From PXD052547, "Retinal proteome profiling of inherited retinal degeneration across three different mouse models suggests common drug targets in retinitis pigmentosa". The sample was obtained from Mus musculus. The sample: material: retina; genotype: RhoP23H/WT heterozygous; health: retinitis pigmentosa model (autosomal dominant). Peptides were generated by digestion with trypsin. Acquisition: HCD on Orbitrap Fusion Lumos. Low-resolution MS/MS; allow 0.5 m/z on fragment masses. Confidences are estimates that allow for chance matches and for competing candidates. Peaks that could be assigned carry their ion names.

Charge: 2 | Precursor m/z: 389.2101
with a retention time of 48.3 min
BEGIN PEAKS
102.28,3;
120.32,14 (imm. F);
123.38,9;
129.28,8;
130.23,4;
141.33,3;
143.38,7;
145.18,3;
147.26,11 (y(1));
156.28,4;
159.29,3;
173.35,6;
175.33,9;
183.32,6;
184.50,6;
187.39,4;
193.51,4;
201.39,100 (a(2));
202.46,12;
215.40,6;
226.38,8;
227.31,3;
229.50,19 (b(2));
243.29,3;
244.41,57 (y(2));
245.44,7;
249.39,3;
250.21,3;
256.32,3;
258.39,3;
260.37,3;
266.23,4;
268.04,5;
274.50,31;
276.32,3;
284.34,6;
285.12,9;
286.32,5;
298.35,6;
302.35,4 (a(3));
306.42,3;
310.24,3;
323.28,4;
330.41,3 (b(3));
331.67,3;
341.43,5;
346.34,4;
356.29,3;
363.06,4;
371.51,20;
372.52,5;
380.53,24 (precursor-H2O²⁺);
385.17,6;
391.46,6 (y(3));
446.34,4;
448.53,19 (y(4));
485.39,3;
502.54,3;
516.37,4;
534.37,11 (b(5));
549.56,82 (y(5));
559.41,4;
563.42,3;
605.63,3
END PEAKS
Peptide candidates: {"DLTGFPK": "99%"}
Error: -1.6 ppm; Explained intensity: 55%; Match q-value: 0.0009; From protein: Alpha-2-macroglobulin-P (A2m, Q6GQT1); Protein's organism: Mus musculus; Neutral mass: 776.406 Da